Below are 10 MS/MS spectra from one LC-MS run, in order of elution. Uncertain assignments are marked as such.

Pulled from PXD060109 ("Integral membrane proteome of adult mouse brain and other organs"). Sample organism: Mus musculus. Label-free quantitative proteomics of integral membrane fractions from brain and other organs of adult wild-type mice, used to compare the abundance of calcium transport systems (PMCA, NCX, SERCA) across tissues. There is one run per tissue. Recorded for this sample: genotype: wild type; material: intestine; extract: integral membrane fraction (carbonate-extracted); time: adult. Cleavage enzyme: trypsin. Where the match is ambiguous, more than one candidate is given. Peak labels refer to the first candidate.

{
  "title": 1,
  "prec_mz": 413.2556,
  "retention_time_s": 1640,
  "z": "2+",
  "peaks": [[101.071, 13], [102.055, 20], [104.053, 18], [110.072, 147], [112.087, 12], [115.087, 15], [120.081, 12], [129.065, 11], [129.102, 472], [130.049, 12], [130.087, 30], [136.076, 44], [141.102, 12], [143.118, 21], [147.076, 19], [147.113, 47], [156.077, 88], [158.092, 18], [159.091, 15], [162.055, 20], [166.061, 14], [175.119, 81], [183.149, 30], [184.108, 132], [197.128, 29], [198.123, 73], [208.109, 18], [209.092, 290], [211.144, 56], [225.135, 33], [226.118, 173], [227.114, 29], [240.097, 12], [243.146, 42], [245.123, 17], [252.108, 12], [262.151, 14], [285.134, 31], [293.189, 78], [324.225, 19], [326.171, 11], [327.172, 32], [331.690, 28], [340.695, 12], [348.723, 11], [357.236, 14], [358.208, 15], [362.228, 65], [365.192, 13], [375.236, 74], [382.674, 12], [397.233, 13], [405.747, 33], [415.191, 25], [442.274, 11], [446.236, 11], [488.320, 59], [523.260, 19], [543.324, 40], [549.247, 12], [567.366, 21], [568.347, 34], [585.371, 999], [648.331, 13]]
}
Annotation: nothing assigned
Likeliest peptide: unknown

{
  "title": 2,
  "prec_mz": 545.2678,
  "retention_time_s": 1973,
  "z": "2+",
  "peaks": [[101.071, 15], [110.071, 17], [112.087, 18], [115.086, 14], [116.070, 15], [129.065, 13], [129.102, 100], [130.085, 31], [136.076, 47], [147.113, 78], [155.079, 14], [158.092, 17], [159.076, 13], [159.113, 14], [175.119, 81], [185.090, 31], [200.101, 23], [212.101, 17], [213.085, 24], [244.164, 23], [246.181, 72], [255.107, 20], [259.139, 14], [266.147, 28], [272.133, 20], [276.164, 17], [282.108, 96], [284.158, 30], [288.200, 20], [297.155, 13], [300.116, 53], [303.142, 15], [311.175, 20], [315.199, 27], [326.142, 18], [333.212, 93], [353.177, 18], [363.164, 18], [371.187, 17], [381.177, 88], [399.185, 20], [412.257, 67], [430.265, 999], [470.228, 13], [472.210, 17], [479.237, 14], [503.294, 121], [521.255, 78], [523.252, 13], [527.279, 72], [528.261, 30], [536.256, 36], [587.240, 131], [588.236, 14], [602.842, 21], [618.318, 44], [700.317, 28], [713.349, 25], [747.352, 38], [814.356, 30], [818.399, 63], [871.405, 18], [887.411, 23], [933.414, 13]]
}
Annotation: nothing assigned
Likeliest peptide: none found

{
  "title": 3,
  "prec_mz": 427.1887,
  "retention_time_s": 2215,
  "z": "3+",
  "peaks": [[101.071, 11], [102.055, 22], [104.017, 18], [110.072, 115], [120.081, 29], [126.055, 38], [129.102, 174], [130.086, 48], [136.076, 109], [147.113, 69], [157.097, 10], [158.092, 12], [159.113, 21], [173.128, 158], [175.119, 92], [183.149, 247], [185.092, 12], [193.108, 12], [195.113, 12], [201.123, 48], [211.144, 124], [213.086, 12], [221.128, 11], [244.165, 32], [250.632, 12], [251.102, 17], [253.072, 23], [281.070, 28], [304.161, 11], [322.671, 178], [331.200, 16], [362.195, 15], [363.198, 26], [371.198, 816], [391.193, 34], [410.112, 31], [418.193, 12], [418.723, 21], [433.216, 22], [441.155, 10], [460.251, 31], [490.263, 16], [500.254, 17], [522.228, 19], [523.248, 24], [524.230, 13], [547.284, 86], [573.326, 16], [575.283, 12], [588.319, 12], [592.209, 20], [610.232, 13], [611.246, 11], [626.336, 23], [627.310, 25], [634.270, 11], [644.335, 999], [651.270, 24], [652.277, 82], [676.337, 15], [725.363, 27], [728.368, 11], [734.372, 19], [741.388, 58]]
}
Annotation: nothing assigned
Likeliest peptide: no confident match

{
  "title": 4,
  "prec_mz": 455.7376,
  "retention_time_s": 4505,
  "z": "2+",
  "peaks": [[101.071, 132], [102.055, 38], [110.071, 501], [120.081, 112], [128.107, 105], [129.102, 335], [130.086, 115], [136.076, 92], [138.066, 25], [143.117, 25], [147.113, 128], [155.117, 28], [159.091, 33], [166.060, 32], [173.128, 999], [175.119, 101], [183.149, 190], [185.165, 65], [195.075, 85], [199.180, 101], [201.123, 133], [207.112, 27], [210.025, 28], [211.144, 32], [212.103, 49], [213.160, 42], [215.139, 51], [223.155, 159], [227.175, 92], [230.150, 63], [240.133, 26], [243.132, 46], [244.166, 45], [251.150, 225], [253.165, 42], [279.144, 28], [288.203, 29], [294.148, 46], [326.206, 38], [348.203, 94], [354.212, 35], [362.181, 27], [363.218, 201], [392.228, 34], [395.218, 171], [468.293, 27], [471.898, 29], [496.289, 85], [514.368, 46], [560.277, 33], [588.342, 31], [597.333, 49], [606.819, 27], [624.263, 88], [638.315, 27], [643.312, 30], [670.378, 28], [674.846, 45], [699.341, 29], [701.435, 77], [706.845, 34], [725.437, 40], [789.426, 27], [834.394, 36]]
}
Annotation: nothing assigned
Likeliest peptide: unidentified

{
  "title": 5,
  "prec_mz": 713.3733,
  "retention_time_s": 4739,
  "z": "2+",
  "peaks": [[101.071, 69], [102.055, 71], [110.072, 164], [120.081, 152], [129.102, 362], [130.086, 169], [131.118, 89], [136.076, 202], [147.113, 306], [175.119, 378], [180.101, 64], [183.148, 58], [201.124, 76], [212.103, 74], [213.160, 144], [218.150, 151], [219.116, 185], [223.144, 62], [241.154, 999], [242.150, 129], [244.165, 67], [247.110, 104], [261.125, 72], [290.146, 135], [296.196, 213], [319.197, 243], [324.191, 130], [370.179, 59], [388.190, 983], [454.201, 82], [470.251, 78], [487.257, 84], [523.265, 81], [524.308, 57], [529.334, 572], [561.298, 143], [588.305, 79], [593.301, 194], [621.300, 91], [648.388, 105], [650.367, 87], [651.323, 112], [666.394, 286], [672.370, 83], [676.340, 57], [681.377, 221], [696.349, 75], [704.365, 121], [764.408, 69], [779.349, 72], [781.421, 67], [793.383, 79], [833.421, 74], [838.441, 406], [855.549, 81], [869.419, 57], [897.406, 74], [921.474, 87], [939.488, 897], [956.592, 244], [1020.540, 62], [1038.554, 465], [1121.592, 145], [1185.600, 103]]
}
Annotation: nothing assigned
Likeliest peptide: none found

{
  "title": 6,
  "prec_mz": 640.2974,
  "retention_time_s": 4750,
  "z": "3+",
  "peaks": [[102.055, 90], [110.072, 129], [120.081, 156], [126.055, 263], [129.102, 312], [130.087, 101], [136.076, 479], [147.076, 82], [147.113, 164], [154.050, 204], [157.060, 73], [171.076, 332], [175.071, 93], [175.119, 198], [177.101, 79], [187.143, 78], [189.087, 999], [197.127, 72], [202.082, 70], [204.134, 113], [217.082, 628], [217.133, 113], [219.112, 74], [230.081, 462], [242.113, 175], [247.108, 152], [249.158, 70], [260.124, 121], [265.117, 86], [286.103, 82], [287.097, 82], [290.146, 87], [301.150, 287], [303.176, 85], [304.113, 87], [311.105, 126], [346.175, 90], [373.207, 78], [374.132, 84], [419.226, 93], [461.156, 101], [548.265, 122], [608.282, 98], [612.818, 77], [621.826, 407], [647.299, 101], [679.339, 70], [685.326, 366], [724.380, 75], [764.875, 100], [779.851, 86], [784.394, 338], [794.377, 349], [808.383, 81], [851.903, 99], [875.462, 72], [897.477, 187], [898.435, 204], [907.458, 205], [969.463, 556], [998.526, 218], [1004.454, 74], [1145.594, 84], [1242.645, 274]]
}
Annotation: nothing assigned
Likeliest peptide: unidentified

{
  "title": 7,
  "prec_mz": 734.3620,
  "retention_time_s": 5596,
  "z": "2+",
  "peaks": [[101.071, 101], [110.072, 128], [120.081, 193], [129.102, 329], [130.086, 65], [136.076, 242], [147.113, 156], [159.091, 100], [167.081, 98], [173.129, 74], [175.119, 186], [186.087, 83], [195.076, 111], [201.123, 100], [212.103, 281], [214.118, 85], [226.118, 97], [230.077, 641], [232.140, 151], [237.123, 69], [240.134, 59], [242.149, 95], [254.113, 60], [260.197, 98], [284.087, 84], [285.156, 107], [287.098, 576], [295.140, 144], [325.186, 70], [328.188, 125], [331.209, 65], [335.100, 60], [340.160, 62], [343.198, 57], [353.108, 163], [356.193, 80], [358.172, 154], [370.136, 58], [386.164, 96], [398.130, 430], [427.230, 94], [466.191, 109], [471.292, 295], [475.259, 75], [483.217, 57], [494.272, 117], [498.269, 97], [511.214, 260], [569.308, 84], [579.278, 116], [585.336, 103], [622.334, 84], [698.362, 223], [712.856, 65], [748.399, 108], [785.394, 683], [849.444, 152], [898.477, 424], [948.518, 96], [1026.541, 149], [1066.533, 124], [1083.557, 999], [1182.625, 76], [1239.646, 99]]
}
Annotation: nothing assigned
Likeliest peptide: unidentified
Seems to contain ions of: AAAAAAAAAAAAAAAGAAGK, charge 2, m/z 734.90; its peaks: 147.113 -> y1, 214.118 -> b3, 285.156 -> b4, 356.193 -> b5, 427.230 -> b6, 498.269 -> b7, 569.308 -> b8

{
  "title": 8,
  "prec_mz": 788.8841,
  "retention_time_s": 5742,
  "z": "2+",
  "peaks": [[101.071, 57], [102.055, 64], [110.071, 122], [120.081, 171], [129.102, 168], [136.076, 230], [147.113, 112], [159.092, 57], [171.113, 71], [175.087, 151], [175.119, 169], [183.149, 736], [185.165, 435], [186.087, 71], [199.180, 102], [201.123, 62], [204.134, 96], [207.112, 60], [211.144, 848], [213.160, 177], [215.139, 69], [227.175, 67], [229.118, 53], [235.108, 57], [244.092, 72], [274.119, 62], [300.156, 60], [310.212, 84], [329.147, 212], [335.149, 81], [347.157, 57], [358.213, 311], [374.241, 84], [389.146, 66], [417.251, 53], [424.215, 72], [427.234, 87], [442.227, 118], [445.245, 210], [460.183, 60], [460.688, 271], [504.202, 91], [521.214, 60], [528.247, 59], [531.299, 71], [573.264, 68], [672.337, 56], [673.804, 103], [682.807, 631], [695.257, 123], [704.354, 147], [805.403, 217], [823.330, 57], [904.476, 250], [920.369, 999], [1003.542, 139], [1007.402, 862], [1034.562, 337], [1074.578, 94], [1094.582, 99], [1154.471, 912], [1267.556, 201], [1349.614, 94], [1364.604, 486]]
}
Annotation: nothing assigned
Likeliest peptide: no peptide assigned

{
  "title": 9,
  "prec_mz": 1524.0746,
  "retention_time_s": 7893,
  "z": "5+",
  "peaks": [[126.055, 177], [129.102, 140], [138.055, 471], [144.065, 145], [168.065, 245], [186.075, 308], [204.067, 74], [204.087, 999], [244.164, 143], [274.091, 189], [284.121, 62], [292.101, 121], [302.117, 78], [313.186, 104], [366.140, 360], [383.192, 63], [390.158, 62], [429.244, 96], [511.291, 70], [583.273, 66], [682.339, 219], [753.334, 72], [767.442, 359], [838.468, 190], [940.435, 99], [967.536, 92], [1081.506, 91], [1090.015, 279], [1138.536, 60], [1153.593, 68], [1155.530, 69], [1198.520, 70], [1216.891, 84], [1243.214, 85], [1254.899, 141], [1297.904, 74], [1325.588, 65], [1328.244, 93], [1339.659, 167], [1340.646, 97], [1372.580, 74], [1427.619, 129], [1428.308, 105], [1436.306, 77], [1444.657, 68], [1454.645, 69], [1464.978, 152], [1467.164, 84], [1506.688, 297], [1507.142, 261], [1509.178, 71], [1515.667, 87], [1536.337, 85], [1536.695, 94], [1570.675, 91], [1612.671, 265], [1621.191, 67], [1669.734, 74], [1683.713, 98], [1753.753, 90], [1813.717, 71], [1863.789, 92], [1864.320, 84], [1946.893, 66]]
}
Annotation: nothing assigned
Likeliest peptide: no reliable match

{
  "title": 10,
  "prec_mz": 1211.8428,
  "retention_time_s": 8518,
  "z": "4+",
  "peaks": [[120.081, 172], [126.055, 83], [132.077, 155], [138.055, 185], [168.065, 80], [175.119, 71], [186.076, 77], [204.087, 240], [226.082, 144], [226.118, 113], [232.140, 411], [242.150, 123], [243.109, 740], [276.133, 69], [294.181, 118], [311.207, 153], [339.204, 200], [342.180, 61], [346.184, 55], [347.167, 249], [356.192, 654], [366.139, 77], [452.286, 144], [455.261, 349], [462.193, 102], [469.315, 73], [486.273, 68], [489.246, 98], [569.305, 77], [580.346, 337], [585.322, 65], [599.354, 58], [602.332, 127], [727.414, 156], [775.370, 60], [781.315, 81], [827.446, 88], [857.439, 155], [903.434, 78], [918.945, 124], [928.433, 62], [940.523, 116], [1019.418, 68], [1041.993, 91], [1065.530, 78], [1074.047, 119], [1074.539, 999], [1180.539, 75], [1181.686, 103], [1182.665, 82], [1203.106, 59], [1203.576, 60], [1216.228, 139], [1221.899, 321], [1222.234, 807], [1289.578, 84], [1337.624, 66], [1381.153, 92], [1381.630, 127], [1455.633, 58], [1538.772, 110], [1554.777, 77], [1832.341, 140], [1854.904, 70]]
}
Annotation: nothing assigned
Likeliest peptide: no peptide assigned